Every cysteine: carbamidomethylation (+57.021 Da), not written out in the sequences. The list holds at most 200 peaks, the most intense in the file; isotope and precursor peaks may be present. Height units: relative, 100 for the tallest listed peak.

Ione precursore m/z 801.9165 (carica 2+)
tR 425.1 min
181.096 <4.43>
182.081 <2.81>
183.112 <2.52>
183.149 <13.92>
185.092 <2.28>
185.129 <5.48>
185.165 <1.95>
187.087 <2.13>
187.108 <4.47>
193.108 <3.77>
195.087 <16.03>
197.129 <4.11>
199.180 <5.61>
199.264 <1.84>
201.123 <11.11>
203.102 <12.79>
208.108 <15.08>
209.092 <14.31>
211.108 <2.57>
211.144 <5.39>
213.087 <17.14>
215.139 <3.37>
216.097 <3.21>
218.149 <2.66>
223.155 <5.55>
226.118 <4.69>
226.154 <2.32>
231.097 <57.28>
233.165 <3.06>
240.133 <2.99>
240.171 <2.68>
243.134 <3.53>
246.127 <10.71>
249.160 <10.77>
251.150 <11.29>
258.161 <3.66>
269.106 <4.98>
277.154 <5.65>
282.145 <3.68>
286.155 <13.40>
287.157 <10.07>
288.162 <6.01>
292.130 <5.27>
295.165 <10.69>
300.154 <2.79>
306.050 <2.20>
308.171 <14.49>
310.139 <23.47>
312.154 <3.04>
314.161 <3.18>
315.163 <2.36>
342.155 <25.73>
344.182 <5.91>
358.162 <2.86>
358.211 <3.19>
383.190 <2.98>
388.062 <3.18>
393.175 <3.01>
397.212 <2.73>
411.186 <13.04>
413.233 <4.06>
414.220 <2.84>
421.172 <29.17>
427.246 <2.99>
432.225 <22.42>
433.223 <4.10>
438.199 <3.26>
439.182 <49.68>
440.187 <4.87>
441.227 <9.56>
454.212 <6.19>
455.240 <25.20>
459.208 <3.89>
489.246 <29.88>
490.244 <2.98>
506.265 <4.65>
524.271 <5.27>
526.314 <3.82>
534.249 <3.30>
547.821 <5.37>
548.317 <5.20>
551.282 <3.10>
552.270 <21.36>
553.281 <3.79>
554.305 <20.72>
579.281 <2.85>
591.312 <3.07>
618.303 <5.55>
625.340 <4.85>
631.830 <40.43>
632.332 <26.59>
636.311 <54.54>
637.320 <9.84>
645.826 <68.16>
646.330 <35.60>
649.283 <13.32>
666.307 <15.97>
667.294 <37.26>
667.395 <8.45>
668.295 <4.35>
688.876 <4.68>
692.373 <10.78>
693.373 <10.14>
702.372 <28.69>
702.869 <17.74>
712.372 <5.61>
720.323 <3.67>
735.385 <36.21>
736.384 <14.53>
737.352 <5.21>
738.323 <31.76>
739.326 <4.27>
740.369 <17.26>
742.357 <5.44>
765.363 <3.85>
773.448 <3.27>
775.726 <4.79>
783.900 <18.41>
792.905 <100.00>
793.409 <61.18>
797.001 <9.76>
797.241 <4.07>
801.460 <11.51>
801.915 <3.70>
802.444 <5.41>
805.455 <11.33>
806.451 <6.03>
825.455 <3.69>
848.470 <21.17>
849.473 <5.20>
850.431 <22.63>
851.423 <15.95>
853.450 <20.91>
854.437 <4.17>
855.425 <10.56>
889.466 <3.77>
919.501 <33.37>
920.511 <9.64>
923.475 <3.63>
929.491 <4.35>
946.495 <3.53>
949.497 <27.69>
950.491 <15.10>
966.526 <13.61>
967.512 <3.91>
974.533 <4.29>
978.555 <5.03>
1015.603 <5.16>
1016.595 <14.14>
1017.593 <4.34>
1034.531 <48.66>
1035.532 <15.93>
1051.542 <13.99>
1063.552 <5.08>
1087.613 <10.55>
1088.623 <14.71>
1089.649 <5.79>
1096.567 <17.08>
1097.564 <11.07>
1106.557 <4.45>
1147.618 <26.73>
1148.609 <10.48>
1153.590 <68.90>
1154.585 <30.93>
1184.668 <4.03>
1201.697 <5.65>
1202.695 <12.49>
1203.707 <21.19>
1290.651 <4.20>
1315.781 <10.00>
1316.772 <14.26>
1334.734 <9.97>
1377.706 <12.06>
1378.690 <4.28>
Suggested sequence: QPTELDALVFGHLY (confident)
Elemental formula: C75H111N17O22
Calculated mass: 1601.8090 Da
Mass error: +5.9 ppm
Explained intensity: 63%
Cleavages seen: 11 of 13
Protein: Metaxin-2 (MTX2, O75431)
Location: 207-220
Organism: Homo sapiens
Fragment annotation: y1 = 182.081; AL internal = 185.129; GH internal = 195.087; TE-CO internal = 203.102; b2-H2O = 208.108; b2-NH3 = 209.092; TE-H2O internal = 213.087; EL-CO internal = 215.139; HL-CO internal = 223.155; b2 = 226.118; TE internal = 231.097; EL internal = 243.134; HL internal = 251.150; y2-H2O = 277.154; y2 = 295.165; LDA internal = 300.154; GHL internal = 308.171; b3-NH3 = 310.139; FGH internal = 342.155; TEL internal = 344.182; ELD internal = 358.162; y3 = 432.225; b4-H2O = 438.199; b4-NH3 = 439.182; b4-NH3 isotope = 440.187; VFGH internal = 441.227; FGHL internal = 455.240; TELD internal = 459.208; y4 = 489.246; y4 isotope = 490.244; b5-H2O = 551.282; b5-NH3 = 552.270; y5 = 636.311; y5 isotope = 637.320; b12-H2O++ = 645.826; b12-H2O++ isotope = 646.330; b6-H2O = 666.307; b6-NH3 = 667.294; b6-NH3 isotope = 668.295; b13-H2O++ = 702.372; b13-H2O++ isotope = 702.869; y6 = 735.385; y6 isotope = 736.384; b7-H2O = 737.352; b7-NH3 = 738.323; b7-NH3 isotope = 739.326; precursor-H2O++ = 792.905; precursor-H2O++ isotope = 793.409; precursor++ = 801.915; y7 = 848.470; y7 isotope = 849.473; b8-H2O = 850.431; b8-NH3 = 851.423; y8 = 919.501; y8 isotope = 920.511; b9-H2O = 949.497; b9 = 967.512; y9 = 1034.531; y9 isotope = 1035.532; b10-H2O = 1096.567; b10-H2O isotope = 1097.564; y10 = 1147.618; b11-H2O = 1153.590; b11-H2O isotope = 1154.585; b12-H2O = 1290.651; y12 = 1377.706

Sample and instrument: Material from Homo sapiens was analysed. Recorded for this sample: material: cell lysate tryptic digest; method: 1D RP UHPLC-MS/MS, 600 min gradient. Peptide fragmentation: HCD.